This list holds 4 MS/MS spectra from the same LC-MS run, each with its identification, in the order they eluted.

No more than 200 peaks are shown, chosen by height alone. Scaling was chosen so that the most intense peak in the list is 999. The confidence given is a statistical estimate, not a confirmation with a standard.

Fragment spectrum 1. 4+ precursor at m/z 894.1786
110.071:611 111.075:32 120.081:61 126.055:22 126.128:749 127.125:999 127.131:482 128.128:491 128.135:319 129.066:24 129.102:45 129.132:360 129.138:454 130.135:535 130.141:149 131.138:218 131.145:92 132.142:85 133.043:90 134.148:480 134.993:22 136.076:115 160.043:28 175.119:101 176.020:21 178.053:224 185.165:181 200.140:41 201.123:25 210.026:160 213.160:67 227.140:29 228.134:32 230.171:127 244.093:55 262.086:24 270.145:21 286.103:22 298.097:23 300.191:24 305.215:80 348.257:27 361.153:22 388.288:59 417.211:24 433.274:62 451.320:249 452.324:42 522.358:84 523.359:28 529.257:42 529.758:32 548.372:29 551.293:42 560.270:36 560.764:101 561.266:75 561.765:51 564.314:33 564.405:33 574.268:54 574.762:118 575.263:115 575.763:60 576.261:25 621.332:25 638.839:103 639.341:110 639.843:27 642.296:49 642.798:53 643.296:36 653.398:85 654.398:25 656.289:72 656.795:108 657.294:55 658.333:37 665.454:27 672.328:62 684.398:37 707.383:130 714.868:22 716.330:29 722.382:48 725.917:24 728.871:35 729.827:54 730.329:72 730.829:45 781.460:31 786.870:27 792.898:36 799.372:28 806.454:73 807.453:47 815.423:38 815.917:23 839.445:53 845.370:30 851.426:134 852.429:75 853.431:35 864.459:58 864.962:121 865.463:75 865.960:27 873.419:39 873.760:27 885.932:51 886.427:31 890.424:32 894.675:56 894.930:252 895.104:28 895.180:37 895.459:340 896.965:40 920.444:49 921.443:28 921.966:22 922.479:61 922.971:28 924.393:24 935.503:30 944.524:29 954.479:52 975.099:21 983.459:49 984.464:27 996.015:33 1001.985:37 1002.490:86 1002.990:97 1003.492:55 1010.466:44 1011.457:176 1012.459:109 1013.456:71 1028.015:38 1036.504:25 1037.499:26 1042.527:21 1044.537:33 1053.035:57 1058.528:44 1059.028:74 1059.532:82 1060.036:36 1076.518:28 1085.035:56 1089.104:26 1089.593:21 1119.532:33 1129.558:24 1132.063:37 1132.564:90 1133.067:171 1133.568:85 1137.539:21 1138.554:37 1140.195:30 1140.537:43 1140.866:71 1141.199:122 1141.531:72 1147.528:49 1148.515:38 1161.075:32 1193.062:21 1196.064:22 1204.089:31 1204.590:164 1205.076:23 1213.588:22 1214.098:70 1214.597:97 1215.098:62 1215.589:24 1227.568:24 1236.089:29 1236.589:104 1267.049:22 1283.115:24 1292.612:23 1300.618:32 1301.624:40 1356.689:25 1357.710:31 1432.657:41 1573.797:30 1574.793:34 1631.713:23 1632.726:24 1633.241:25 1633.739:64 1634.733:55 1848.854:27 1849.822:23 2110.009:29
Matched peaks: 451.320 [y1+], 522.358 [y2+], 653.398 [y3+], 781.460 [y4+], 944.524 [y5+], 864.459 [y12++], 921.966 [y13++], 1001.985 [y14++], 1058.528 [y15++], 1132.063 [y16++], 1213.588 [y17++], 433.274 [b1+], 564.314 [b2+], 621.332 [b3+], 722.382 [b4+], 851.426 [b5+], 1011.457 [b6+], 1148.515 [b7+], 574.762 [b7++], 656.289 [b8++], 729.827 [b9++], 1204.590 [y17-H2O++], 1205.076 [y17-NH3++], 983.459 [a6+], 110.071 [imm. H], 120.081 [imm. F], 133.043 [imm. C(cam)], 136.076 [imm. Y], 305.215 [tag ion], 126.128 [reporter], 127.125 [reporter], 127.131 [reporter], 128.128 [reporter], 128.135 [reporter], 129.132 [reporter], 129.138 [reporter], 130.135 [reporter], 130.141 [reporter], 131.138 [reporter], 131.145 [reporter], 132.142 [reporter], 134.148 [reporter], 111.075 [imm. H 13C], 452.324 [y1+ 13C], 523.359 [y2+ 13C], 575.263 [b7++ 13C], 575.763 [b7++ 13C2], 576.261 [b7++ 13C3], 654.398 [y3+ 13C], 656.795 [b8++ 13C], 657.294 [b8++ 13C2], 730.329 [b9++ 13C], 730.829 [b9++ 13C2], 852.429 [b5+ 13C], 853.431 [b5+ 13C2], 984.464 [a6+ 13C], 1002.490 [y14++ 13C], 1002.990 [y14++ 13C2], 1003.492 [y14++ 13C3], 1012.459 [b6+ 13C], 1013.456 [b6+ 13C2], 1059.028 [y15++ 13C], 1059.532 [y15++ 13C2], 1060.036 [y15++ 13C3], 1132.564 [y16++ 13C], 1133.067 [y16++ 13C2], 1133.568 [y16++ 13C3]
Leading candidate: [TMTpro]-QMGTEC[Carbamidomethyl]HYFIC[Carbamidomethyl]DVGNREEVYQMAK[TMTpro] 99%
Precursor error: +1.3 ppm
Backbone bonds with an ion: 17 of 23
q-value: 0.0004
Neutral mass: 3572.685 Da

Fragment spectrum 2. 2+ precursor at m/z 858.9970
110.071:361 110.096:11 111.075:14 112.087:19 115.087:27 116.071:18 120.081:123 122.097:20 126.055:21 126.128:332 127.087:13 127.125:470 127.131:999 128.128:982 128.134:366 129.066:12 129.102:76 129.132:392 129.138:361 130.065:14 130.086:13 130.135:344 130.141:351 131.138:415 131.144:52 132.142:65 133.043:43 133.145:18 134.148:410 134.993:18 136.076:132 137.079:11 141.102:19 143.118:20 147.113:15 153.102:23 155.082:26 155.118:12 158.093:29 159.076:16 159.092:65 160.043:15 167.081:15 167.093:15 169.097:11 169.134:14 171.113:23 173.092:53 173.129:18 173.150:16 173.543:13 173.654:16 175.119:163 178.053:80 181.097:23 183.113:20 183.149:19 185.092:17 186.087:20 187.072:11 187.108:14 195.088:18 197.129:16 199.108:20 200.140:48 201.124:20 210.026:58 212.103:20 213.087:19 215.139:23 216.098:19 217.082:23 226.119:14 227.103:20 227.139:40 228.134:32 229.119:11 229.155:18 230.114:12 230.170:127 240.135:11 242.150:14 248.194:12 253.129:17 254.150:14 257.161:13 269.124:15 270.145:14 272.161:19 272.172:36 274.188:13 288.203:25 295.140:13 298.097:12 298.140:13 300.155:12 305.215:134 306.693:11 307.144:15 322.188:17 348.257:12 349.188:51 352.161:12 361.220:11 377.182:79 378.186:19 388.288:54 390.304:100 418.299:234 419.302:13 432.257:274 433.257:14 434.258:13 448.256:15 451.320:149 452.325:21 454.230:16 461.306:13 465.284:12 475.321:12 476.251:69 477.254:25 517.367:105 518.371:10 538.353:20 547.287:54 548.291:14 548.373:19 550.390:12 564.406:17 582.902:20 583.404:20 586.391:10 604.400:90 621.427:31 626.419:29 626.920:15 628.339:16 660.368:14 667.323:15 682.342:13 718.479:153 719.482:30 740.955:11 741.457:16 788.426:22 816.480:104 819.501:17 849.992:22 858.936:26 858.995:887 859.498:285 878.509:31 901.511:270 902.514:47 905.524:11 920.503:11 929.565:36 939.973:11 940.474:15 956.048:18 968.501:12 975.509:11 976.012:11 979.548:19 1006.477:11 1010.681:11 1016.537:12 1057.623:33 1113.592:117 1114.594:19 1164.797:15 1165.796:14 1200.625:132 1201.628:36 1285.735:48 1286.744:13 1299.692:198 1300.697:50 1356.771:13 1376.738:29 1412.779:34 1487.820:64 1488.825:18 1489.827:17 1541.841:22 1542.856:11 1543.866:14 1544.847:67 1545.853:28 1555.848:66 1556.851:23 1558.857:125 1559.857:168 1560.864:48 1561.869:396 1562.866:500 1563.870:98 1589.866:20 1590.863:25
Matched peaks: 175.119 [y1+], 274.188 [y2+], 361.220 [y3+], 432.257 [y4+], 547.287 [y5+], 660.368 [y6+], 788.426 [y7+], 901.511 [y8+], 1016.537 [y9+], 1113.592 [y10+], 1200.625 [y11+], 1299.692 [y12+], 418.299 [b1+], 517.367 [b2+], 604.400 [b3+], 816.480 [b5+], 929.565 [b6+], 1057.623 [b7+], 1285.735 [b9+], 1356.771 [b10+], 158.093 [y1-NH3+], 257.161 [y2-NH3+], 586.391 [b3-H2O+], 390.304 [a1+], 849.992 [precursor-H2O++], 858.995 [precursor++], 300.155 [internal LDA], 454.230 [internal PDLQ], 682.342 [internal PDLQLD], 112.087 [imm. R-NH3], 305.215 [tag ion], 126.128 [reporter], 127.125 [reporter], 127.131 [reporter], 128.128 [reporter], 128.134 [reporter], 129.132 [reporter], 129.138 [reporter], 130.135 [reporter], 130.141 [reporter], 131.138 [reporter], 131.144 [reporter], 132.142 [reporter], 133.145 [reporter], 134.148 [reporter], 419.302 [b1+ 13C], 433.257 [y4+ 13C], 518.371 [b2+ 13C], 548.291 [y5+ 13C], 859.498 [precursor++ 13C], 902.514 [y8+ 13C], 1114.594 [y10+ 13C], 1201.628 [y11+ 13C], 1286.744 [b9+ 13C], 1300.697 [y12+ 13C]
Leading candidate: [TMTpro]-IVSPDLQLDASVR 99%
Precursor error: +3.0 ppm
Backbone bonds with an ion: 12 of 12
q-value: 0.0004
Neutral mass: 1715.979 Da

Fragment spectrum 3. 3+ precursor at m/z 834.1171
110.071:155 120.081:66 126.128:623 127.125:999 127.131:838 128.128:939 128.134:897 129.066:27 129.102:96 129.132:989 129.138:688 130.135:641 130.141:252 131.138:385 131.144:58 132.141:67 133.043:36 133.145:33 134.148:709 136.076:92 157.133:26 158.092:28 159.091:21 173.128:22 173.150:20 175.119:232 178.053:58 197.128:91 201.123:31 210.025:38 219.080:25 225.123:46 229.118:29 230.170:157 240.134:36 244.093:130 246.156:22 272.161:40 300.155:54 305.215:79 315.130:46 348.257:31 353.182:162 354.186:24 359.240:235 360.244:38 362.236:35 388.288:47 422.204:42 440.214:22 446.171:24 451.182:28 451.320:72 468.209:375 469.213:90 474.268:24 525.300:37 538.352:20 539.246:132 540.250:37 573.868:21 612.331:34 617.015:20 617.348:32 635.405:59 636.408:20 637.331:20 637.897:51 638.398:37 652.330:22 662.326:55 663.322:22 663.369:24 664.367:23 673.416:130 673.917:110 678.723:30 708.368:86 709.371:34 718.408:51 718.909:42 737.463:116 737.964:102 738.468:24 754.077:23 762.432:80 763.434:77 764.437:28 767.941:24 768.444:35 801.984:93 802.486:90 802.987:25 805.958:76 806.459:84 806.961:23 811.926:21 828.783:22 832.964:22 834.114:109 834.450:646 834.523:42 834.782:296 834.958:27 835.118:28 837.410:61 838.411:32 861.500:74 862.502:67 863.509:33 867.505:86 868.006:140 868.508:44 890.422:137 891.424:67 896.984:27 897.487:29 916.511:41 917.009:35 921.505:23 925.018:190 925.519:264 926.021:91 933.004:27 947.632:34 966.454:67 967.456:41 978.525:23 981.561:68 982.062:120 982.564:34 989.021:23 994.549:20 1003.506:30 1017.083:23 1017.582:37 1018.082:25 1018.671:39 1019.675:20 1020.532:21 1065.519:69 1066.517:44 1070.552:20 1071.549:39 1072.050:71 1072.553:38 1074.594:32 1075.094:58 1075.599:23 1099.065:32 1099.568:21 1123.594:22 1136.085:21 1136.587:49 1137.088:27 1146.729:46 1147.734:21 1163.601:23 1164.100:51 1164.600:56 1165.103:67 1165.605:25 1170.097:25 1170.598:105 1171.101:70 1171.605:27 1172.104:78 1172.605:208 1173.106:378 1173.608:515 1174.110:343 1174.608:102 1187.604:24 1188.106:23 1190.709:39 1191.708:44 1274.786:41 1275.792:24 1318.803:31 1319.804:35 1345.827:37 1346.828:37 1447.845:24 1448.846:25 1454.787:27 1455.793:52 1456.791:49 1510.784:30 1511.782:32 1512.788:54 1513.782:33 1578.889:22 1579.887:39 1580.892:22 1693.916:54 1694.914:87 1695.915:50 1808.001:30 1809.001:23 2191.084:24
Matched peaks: 175.119 [y1+], 246.156 [y2+], 359.240 [y3+], 474.268 [y4+], 637.331 [y5+], 708.368 [y6+], 837.410 [y7+], 966.454 [y8+], 1065.519 [y9+], 805.958 [y11++], 362.236 [b1+], 525.300 [b2+], 612.331 [b3+], 890.422 [b5+], 1003.506 [b6+], 718.408 [b7++], 767.941 [b8++], 896.984 [b10++], 1071.549 [b13++], 1163.601 [b15++], 158.092 [y1-NH3+], 834.114 [precursor+++], 136.076 [imm. Y], 305.215 [tag ion], 126.128 [reporter], 127.125 [reporter], 127.131 [reporter], 128.128 [reporter], 128.134 [reporter], 129.132 [reporter], 129.138 [reporter], 130.135 [reporter], 130.141 [reporter], 131.138 [reporter], 131.144 [reporter], 132.141 [reporter], 133.145 [reporter], 134.148 [reporter], 360.244 [y3+ 13C], 709.371 [y6+ 13C], 718.909 [b7++ 13C], 768.444 [b8++ 13C], 806.459 [y11++ 13C], 806.961 [y11++ 13C2], 838.411 [y7+ 13C], 891.424 [b5+ 13C], 897.487 [b10++ 13C], 967.456 [y8+ 13C], 1066.517 [y9+ 13C], 1072.050 [b13++ 13C], 1072.553 [b13++ 13C2], 1164.100 [b15++ 13C], 1164.600 [b15++ 13C2], 1165.103 [b15++ 13C3]
Leading candidate: [TMTpro]-GYSYDLK[TMTpro]VEEAYDLAR 99%
Precursor error: +6.1 ppm
Backbone bonds with an ion: 14 of 15
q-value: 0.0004
Neutral mass: 2499.329 Da

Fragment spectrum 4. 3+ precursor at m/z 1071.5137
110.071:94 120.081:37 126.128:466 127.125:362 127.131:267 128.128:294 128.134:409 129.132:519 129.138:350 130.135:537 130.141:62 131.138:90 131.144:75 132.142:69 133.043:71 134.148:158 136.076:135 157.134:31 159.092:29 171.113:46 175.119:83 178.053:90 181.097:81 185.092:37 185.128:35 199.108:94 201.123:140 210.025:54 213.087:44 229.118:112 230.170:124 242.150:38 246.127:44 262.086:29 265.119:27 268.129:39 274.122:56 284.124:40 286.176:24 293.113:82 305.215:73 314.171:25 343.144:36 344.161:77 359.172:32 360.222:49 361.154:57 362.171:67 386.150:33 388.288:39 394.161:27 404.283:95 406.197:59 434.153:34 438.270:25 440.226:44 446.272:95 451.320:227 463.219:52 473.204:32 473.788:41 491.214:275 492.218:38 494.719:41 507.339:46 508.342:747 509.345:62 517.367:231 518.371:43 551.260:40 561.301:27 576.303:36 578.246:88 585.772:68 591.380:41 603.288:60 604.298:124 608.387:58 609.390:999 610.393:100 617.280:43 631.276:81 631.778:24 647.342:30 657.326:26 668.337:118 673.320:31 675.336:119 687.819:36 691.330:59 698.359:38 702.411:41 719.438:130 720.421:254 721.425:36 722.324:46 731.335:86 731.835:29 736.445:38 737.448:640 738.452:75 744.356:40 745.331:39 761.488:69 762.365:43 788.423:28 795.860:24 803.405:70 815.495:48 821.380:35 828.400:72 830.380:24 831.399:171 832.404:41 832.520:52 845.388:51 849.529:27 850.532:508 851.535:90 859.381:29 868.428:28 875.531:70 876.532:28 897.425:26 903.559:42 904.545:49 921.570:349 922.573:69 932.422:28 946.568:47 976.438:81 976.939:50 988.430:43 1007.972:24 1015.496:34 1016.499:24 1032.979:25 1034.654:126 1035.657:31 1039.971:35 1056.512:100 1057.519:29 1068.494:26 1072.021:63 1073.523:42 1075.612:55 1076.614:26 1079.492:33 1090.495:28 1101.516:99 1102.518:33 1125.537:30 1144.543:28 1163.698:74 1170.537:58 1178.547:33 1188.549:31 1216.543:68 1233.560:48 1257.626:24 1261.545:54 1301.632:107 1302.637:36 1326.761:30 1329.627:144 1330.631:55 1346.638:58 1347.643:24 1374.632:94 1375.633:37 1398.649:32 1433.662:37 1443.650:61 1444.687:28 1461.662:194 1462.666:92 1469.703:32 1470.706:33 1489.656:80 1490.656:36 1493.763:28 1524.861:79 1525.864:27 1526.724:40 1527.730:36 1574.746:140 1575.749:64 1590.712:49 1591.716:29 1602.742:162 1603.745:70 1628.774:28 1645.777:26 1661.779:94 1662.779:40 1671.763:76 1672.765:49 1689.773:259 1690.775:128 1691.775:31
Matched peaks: 175.119 [y1+], 446.272 [y4+], 561.301 [y5+], 698.359 [y6+], 845.388 [y7+], 932.422 [y8+], 1079.492 [y9+], 1590.712 [y14+], 795.860 [y14++], 404.283 [b1+], 517.367 [b2+], 761.488 [b4+], 875.531 [b5+], 946.568 [b6+], 1075.612 [b7+], 868.428 [y8-CH4SO+], 1015.496 [y9-CH4SO+], 1144.543 [y10-CH4SO+], 1257.626 [y11-CH4SO+], 1469.703 [y13-CH4SO+], 1526.724 [y14-CH4SO+], 110.071 [imm. H], 120.081 [imm. F], 133.043 [imm. C(cam)], 305.215 [tag ion], 126.128 [reporter], 127.125 [reporter], 127.131 [reporter], 128.128 [reporter], 128.134 [reporter], 129.132 [reporter], 129.138 [reporter], 130.135 [reporter], 130.141 [reporter], 131.138 [reporter], 131.144 [reporter], 132.142 [reporter], 134.148 [reporter], 518.371 [b2+ 13C], 876.532 [b5+ 13C], 1016.499 [y9-CH4SO+ 13C], 1076.614 [b7+ 13C], 1470.706 [y13-CH4SO+ 13C], 1527.730 [y14-CH4SO+ 13C], 1591.716 [y14+ 13C]
Leading candidate: [TMTpro]-VLPFNAETC[Carbamidomethyl]NATGPDLEFSM[Oxidation]HDGTIR 90%
Precursor error: -1.4 ppm
Backbone bonds with an ion: 14 of 25
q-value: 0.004
Neutral mass: 3211.519 Da

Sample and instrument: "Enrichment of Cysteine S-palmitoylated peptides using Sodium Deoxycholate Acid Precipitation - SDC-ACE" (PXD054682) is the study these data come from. Species listed for the study: Acyrthosiphon pisum and Mus musculus. Carbonate membrane enrichment, NEM blocking of free cysteines, Lys-C/trypsin digestion, TMTpro labelling, SDC acid precipitation, DTT de-palmitoylation and iodoacetamide alkylation, high-pH RP fractionation into 20 fractions; nanoLC C18, Orbitrap Exploris 480, HCD. Sample conditions: material: tissue membrane protein fraction (pooled TMT mix of six tissues); tmt channels: kidney, heart, brain, liver, brown adipose tissue, white adipose tissue (2 replicates each), tissue mixture; extract: SDC-ACE enriched de-palmitoylated peptides; method: TMTpro labelling, high pH RP fractionation, Orbitrap Exploris 480, HCD; fraction: high pH fraction 04. Protease used: trypsin. Peptide fragmentation: HCD.